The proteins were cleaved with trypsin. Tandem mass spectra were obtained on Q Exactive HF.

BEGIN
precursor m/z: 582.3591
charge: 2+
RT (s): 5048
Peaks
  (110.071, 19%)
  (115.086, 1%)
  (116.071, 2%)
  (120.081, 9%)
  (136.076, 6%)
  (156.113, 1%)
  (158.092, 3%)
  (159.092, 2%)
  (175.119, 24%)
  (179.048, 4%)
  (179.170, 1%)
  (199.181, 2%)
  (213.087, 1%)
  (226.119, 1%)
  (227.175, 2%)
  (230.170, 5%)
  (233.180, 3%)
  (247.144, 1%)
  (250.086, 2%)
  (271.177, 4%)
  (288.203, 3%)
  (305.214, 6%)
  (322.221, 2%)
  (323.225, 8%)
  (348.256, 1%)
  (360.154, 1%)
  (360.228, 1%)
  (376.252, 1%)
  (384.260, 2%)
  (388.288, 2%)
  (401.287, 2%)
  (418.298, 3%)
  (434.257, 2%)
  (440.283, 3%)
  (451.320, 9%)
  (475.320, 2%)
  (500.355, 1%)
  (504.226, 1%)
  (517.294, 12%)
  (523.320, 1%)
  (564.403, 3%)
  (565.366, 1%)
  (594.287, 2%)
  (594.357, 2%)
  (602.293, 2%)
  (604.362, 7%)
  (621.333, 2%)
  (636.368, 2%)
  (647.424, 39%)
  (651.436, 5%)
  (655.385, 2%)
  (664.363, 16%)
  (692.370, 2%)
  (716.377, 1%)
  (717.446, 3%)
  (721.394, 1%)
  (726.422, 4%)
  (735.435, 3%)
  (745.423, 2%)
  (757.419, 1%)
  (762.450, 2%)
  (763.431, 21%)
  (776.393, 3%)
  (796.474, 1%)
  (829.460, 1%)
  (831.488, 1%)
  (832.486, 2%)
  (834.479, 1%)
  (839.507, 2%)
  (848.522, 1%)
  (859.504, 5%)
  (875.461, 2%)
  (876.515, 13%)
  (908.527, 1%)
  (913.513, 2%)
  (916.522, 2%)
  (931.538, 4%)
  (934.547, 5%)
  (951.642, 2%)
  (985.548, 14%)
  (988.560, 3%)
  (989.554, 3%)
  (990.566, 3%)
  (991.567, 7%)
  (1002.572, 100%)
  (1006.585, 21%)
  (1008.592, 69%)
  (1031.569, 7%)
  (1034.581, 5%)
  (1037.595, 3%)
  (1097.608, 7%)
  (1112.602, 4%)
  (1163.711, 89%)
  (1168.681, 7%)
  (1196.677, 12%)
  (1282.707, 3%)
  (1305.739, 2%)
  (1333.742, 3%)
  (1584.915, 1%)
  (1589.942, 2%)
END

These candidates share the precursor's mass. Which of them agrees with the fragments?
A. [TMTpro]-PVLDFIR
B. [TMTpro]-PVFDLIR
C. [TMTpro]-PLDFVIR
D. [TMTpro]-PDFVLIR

D, peptide [TMTpro]-PDFVLIR.

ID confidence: almost certain, 99%
Fragment annotation: {"y1": 175.119, "y2": 288.203, "y3": 401.287, "y4": 500.355, "y5": 647.424, "y6": 762.450, "b2": 517.294, "b3": 664.363, "b4": 763.431, "b5": 876.515, "y1-NH3": 158.092, "y2-NH3": 271.177, "y3-NH3": 384.260, "b4-H2O": 745.423, "a3": 636.368, "a4": 735.435, "a5": 848.522, "precursor": 1163.711, "int(FVL)": 360.228, "F immonium": 120.081, "intact tag": 305.214}